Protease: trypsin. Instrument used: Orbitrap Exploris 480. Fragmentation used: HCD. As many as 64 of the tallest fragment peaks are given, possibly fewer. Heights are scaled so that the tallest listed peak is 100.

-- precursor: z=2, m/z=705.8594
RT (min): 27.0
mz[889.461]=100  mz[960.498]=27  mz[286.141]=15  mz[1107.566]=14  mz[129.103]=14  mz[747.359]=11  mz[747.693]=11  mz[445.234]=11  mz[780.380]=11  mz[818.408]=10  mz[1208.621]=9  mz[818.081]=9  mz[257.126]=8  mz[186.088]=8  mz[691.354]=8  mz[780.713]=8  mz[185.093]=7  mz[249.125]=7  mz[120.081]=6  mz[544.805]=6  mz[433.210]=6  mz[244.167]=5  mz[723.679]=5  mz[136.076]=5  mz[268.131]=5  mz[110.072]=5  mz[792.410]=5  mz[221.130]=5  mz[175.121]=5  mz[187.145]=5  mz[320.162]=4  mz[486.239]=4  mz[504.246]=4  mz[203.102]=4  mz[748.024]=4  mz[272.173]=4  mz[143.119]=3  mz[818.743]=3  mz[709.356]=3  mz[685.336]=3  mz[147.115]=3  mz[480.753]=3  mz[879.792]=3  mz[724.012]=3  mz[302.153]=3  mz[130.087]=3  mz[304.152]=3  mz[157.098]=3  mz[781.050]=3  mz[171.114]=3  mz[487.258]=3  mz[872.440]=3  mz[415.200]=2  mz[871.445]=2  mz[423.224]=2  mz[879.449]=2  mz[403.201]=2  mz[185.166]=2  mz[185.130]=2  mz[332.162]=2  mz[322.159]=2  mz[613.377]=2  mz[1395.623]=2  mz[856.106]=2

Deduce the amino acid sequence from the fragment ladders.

The precursor sits at m/z 705.8594 with charge 2+, so the neutral mass is 1409.704 Da.

y series, C-terminal end first, starting from the mass of water plus a proton (19.018):
y1 175.121: +156.103 = R
y ion 691.354: +516.233 = a gap, left open
y ion 792.410: +101.056 = T
y ion 889.461: +97.051 = P
y ion 960.498: +71.037 = A
y ion 1107.566: +147.068 = F
y ion 1208.621: +101.055 = T
Difference between MH+ and the last y ion: 202.09 = possibly A + M, or C + V, or T + T (order not shown)

b ladder, starting at 1.007 for a proton, read from the N-terminus:
b2 203.102: +202.095 = possibly A + M, or C + V, or T + T (order not shown)
b3 304.152: +101.050 = T

Combined: [202.095 Da]TFAPT[516.233 Da]R. These steps give only the mass of each gap.

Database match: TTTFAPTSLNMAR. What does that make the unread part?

TT accounts for the 202.095 gap (calc. 202.095).
SLNMA accounts for the 516.233 gap (calc. 516.237).
Total: 1409.697 Da calculated, 1409.704 Da from the precursor.

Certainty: 99%
Labelled peaks: Imm-F (120.081) | y1 (175.121) | b2-18 (185.093) | b2 (203.102) | int(TF-28) (221.130) | int(TF) (249.125) | b3-18 (286.141) | int(TFA-18) (302.153) | b3 (304.152) | int(TFA) (320.162) | b4-18 (433.210) | y8^2 (445.234) | y9^2 (480.753) | b5-18 (504.246) | y6 (691.354) | y7 (792.410) | y8-18 (871.445) | y8-17 (872.440) | y8 (889.461) | y9 (960.498) | y10 (1107.566) | y11 (1208.621)